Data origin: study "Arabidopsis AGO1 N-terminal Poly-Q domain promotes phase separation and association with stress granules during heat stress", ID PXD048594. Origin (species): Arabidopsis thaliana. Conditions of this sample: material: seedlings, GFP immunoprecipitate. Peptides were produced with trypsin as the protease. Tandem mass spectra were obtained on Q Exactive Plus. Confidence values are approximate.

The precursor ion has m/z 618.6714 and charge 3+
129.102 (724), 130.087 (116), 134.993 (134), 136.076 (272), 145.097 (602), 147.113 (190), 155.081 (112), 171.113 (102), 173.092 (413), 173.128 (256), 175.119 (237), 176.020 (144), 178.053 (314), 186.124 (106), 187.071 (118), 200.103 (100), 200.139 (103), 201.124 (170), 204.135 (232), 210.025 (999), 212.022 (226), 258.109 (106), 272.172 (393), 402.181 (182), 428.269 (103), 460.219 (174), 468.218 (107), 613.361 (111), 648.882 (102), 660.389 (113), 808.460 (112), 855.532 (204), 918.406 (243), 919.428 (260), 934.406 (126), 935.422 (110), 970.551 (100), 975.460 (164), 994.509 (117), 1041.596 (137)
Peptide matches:
- TAEGAQAALADPVKVIDGK [90%]
Monoisotopic mass: 1852.9894 Da; Precursor error: +1.6 ppm; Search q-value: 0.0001; Protein: UBP1-associated protein 2C (UBA2C, Q9LKA4); Stretches of unproven order: T1-A2, E3-Q6, A8-L9, P12-D17
Assignments: 129.102 = y1-H2O; 130.087 = y1-NH3; 145.097 = a2; 147.113 = y1; 155.081 = b2-H2O; 173.092 = b2; 186.124 = y2-H2O; 204.135 = y2; 258.109 = AEG internal; 428.269 = y8^2; 613.361 = y12^2; 648.882 = y13^2; 855.532 = y8; 970.551 = y9; 1041.596 = y10